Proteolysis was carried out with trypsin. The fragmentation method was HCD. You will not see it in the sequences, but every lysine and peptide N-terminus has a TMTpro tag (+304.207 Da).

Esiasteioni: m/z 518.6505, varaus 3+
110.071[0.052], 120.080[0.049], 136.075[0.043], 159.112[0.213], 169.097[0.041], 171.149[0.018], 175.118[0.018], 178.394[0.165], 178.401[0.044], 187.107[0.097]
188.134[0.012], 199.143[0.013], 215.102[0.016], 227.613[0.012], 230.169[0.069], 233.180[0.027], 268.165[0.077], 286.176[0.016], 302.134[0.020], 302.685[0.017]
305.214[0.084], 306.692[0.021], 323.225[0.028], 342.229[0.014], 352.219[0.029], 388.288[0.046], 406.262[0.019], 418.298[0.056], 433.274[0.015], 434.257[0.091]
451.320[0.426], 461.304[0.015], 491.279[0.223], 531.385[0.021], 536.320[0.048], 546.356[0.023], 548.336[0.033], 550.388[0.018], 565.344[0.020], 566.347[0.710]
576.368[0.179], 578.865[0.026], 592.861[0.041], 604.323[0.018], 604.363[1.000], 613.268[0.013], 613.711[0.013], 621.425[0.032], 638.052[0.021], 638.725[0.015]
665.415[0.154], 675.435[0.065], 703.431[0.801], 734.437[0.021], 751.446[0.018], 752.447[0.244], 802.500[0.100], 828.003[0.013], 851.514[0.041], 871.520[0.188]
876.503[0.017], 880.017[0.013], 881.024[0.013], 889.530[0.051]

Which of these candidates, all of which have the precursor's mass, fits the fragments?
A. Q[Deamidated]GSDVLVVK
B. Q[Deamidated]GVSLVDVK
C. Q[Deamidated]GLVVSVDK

The answer is C.

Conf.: almost certain
Assignments: y1 at 451.320 | y2 at 566.347 | y3 at 665.415 | y4 at 752.447 | y5 at 851.514 | b1 at 434.257 | b2 at 491.279 | b3 at 604.363 | b4 at 703.431 | b5 at 802.500 | b6 at 889.530 | y2-H2O at 548.336 | y4-H2O at 734.437 | b6-H2O at 871.520 | a1 at 406.262 | a3 at 576.368 | a4 at 675.435 | int VS-CO at 159.112 | int VS-H2O at 169.097 | int VV-CO at 171.149 | int VS at 187.107 | int VV at 199.143 | int VD at 215.102 | int VVS-H2O at 268.165 | int VVS at 286.176 | int SVD at 302.134 | whole tag at 305.214